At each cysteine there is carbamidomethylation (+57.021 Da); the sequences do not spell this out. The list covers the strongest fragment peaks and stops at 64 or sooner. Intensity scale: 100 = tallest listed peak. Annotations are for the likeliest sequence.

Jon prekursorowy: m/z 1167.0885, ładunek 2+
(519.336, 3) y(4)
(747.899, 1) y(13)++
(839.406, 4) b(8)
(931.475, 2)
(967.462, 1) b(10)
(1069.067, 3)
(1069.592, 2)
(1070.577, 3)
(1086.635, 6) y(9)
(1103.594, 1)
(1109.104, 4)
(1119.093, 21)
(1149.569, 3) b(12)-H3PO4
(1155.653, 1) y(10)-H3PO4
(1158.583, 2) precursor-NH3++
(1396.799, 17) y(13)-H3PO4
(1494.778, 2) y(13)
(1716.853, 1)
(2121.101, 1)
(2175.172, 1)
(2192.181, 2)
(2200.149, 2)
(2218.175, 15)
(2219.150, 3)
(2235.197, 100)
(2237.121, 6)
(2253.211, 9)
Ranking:
#1 GPIAQWADGAIS[+79.9663]PNGHR[+6.0201]PQLR[+6.0201], probability 90%
Calculated mass: 2332.1629 Da
Error: -0.2 ppm
Backbone bonds with an ion: 4 of 20
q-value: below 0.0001
Neutral mass: 2332.162 Da
Order not fixed by the main ion series: G1-D8, G9-A10, I11-S12, P13-R17, P18-R21

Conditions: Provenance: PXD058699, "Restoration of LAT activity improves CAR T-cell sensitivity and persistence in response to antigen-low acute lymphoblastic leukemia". This one is from Homo sapiens. Enzyme: trypsin. Acquisition instrument: Q Exactive HF-X. Fragments with a clear isotope pattern were recalculated as singly charged ions.